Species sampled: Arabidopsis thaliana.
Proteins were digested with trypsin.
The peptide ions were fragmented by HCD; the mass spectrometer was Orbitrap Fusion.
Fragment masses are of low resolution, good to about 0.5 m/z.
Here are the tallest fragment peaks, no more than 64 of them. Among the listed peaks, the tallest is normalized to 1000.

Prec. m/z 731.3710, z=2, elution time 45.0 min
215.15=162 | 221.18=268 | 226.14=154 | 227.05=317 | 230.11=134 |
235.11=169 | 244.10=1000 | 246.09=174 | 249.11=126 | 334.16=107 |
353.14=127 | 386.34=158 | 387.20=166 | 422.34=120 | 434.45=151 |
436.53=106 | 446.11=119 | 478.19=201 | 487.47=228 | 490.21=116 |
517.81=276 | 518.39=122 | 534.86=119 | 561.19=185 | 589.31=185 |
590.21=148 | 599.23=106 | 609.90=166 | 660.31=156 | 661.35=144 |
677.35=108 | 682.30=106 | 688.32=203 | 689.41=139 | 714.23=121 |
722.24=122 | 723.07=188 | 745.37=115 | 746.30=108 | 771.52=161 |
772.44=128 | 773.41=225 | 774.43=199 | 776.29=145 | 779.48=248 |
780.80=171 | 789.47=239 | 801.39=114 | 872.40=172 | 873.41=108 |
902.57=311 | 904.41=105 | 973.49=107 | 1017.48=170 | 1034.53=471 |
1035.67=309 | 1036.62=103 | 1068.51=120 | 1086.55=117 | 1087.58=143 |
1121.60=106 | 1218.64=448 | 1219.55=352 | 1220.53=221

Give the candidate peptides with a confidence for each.
DQPSPASPHVVTLN (confidence 99%)

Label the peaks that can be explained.
226.14 [b2-H2O] | 227.05 [b2-NH3] | 244.10 [b2] | 246.09 [y2] | 517.81 [y10++] | 609.90 [y12++] | 682.30 [y6] | 722.24 [p-H2O++] | 779.48 [y7] | 1034.53 [y10] | 1035.67 [y10 isotope] | 1087.58 [a11] | 1121.60 [y11] | 1218.64 [y12] | 1219.55 [y12 isotope]

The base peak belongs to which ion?
The ion b2 accounts for m/z 244.10: the first 2 residues (DQ), charge 1+.